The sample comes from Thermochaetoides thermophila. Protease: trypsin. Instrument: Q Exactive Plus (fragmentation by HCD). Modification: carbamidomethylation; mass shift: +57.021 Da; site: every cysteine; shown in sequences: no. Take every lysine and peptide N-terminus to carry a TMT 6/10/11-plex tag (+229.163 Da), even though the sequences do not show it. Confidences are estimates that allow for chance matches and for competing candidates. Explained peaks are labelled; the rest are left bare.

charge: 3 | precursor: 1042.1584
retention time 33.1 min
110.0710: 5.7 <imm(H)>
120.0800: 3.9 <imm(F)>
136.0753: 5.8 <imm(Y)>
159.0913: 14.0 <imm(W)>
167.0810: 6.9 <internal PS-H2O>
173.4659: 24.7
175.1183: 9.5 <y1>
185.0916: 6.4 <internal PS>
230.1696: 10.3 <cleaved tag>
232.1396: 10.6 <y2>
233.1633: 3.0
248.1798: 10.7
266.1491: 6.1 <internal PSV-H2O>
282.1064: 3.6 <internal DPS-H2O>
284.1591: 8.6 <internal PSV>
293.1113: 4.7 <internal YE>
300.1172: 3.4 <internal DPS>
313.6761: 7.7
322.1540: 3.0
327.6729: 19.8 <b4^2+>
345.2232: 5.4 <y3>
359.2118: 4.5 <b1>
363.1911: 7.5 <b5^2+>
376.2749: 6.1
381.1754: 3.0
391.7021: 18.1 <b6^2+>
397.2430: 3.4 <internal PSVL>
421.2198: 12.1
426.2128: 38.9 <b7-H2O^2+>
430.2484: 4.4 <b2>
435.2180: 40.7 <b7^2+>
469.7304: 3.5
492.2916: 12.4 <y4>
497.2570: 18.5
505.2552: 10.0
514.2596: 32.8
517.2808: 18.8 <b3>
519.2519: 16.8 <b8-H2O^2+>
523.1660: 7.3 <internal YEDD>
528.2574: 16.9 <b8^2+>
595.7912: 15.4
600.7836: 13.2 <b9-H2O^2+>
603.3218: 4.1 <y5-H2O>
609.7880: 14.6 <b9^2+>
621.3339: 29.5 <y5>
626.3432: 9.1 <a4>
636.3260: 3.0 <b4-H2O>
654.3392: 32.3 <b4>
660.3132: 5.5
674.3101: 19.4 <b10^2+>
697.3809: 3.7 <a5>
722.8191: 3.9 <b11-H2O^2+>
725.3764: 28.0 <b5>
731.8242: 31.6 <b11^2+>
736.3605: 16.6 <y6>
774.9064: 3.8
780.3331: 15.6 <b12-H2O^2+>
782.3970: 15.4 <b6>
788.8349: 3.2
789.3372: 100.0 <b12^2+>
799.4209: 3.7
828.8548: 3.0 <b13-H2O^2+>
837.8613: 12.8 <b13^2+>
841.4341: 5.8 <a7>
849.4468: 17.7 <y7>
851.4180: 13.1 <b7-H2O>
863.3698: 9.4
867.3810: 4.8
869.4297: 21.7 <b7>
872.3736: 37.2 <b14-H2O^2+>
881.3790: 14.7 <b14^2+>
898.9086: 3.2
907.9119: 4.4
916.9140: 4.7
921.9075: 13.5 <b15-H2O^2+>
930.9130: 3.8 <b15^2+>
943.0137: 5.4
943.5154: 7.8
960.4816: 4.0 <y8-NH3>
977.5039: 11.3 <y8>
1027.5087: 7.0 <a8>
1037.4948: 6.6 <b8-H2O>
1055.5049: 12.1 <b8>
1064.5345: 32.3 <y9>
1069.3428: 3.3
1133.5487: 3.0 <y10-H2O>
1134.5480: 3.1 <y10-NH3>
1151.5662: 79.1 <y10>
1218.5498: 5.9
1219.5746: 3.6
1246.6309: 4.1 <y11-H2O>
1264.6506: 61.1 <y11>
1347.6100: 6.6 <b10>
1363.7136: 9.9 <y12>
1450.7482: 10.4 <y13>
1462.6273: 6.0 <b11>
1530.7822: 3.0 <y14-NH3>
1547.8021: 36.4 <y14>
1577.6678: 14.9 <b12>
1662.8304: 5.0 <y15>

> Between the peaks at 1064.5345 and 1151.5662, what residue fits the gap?
Gap: 87.0317 | Match: serine (S) | Residue mass: 87.0320

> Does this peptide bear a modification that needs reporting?
No modification to report.

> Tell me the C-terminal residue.
Arginine, i.e. R.

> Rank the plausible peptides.
#1 EASHAGSWYEDDPSVLSSQLDEFLGR 0.99

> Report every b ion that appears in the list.
b1, b2, b3, b4, b5, b6, b7, b8, b9, b10, b11, b12, b13, b14 and b15.

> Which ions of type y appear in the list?
y1, y2, y3, y4, y5, y6, y7, y8, y9, y10, y11, y12, y13, y14 and y15.

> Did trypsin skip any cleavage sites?
Count: 0.

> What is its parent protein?
MEMO1 family protein (CTHT_0048080, G0SAX0, Chaetomium thermophilum), residues 5 to 30.